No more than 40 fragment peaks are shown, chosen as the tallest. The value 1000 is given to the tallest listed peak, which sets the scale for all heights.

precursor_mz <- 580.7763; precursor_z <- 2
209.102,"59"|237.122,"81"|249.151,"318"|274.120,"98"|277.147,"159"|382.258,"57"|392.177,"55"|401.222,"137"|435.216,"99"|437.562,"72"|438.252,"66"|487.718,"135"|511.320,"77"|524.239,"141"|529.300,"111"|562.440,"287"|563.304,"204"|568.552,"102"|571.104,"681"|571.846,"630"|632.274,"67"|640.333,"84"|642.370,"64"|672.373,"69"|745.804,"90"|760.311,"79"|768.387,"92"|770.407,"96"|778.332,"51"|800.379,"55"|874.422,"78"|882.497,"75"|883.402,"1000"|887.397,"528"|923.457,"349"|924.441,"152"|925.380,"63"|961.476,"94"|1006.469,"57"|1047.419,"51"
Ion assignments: 401.222 = y_3 +GYR[Label:13C(6)]; 529.300 = y_4 +Q; 642.370 = y_5 +L; 770.407 = y_6 +Q; 632.274 = b_6; 760.311 = b_7 +Q
Sequence: DAGM[Oxidation]QLQGYR[Label:13C(6)]
Probability: 0.80
Runners-up: none of these [0.20]
Observed mass: 1159.538 Da

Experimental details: Species of origin: Homo sapiens. Sample conditions: strain: 293T; material: cell lysate; extract: streptavidin affinity purification. Protease for the digest: trypsin. The instrument in this experiment was LTQ Orbitrap Velos. Note that fragments of known charge are reported as if singly charged.